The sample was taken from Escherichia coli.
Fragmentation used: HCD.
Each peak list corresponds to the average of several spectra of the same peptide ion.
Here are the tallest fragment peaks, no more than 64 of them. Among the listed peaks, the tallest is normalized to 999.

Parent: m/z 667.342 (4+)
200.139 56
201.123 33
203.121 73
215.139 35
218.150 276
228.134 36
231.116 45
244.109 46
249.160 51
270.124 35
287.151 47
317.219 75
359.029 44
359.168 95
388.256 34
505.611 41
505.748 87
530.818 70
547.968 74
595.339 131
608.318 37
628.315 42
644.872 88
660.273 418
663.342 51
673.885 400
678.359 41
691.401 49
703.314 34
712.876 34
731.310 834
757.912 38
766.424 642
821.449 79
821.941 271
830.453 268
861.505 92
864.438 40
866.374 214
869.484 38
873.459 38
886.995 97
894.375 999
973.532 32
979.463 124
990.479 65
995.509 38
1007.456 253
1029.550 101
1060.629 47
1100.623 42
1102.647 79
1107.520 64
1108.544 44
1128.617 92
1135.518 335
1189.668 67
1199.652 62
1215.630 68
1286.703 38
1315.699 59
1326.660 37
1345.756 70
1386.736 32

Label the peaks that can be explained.
200.14 = y2-H2O; 201.12 = y2-NH3; 218.15 = y2; 228.13 = int. IN; 244.11 = int. WG; 317.22 = y3; 359.17 = b3; 388.26 = y4; 530.82 = y10 2+; 595.34 = y11 2+; 628.32 = y22 4+; 644.87 = y12 2+; 660.27 = b5; 703.31 = a6; 731.31 = b6; 757.91 = y14-NH3 2+; 766.42 = y14 2+; 821.45 = y15-H2O 2+; 821.94 = y15-NH3 2+; 830.45 = y15 2+; 866.37 = a7; 887.00 = y16 2+; 894.38 = b7; 979.46 = a8; 1007.46 = b8; 1060.63 = y10; 1107.52 = a9; 1135.52 = b9; 1189.67 = y11; 1345.76 = y13

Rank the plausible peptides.
RSDWDAYLQWGVEAFRINAAVAK (confident, 99%)